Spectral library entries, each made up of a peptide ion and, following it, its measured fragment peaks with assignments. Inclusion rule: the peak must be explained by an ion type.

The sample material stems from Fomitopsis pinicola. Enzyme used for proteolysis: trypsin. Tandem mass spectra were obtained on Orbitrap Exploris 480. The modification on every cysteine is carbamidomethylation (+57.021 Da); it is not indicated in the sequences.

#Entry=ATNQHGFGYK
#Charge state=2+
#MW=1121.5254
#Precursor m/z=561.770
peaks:
120.081|1371 <Imm-F>
129.102|10000 <y1-H2O>
130.087|9579 <y1-NH3>
136.076|7650 <Imm-Y>
145.097|9343 <a2>
147.112|9993 <y1>
155.082|2196 <b2-H2O>
173.091|5121 <b2>
195.088|1339 <internal HG>
243.109|2707 <internal NQ>
262.119|1098 <internal GFG>
269.125|1289 <b3-H2O>
310.177|2450 <y2>
354.679|1142 <y6++>
367.199|3796 <y3>
397.185|1562 <b4-H2O>
399.177|1468 <internal HGFG>
410.198|2412 <y7-NH3++>
475.729|4414 <y8++>
514.266|4164 <y4>
517.743|2070 <y9-NH3++>
526.253|2389 <y9++>
526.752|2548 <y9++ isotope>
552.254|2157 <b5>
552.768|1932 <prec-H2O++>
553.264|3161 <prec-NH3++>
571.285|9357 <y5>
609.270|1570 <b6>
708.344|9379 <y6>
813.366|2780 <b8>
819.376|4321 <y7-NH3>
836.412|2289 <y7>
933.415|1943 <y8-NH3>
950.447|5561 <y8>
END
How sure: almost certain, 99%

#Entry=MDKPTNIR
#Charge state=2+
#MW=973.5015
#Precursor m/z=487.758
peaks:
129.114|427 <Imm-R>
175.118|1227 <y1>
219.079|284 <a2>
244.128|1722 <internal DK>
247.074|258 <b2>
288.202|241 <y2>
300.679|557 <y5++>
313.151|243 <internal PTN>
356.215|331 <y6-NH3++>
364.724|957 <y6++>
503.293|691 <y4>
600.345|10000 <y5>
728.439|1268 <y6>
843.466|1235 <y7>
END
How sure: almost certain, 99%